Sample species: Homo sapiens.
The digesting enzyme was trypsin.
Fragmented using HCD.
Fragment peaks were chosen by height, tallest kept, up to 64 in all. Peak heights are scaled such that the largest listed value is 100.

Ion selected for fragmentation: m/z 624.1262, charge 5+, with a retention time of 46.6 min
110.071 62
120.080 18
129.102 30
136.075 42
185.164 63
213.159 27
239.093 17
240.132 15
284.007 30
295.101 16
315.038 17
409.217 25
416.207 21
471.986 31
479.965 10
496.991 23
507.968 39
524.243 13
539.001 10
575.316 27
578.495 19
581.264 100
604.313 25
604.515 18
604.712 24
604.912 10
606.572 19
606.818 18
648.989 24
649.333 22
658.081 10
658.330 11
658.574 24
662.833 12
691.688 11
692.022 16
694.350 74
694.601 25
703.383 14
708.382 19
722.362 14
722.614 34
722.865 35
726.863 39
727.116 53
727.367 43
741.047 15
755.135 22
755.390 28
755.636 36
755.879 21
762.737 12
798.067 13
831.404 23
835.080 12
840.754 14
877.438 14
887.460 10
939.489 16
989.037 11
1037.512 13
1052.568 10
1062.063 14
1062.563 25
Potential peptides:
* VLEKQQGNFKATYRAGIAFYHLGDYAR: 0.90
Mods: none
Monoisotopic mass: 3115.5992 Da
Precursor error: -1.5 ppm
Explained intensity: 46%
Bond coverage: 11 of 26
From protein: Tetratricopeptide repeat protein 9B (TTC9B, Q8N6N2)
Protein positions: 163-189
Protein's organism: Homo sapiens
Neutral mass: 3115.595 Da
Residues whose order the peaks leave open: E3-F9, A11-R14, A15-F19, Y25-R27
Interpreted peaks:
- 581.26: y5
- 694.35: y6
- 185.16: a2
- 110.07: immonium H
- 727.37: y13(2+)
- 136.08: immonium Y
- 213.16: b2
- 604.31: y26(5+)
- 409.22: y3
- 1062.56: b19(2+) isotope
- 604.71: y26(5+) 2nd isotope
- 648.99: y17(3+)
- 831.40: y7
- 416.21: y7(2+)
- 708.38: b19(3+)
- 604.52: y26(5+) isotope
- 120.08: immonium F
- 692.02: y18(3+) isotope
- 1062.06: b19(2+)
- 524.24: y4
- 762.74: b20(3+)
- 691.69: y18(3+)
- 604.91: y26(5+) 3rd isotope
- 887.46: b16-H2O(2+)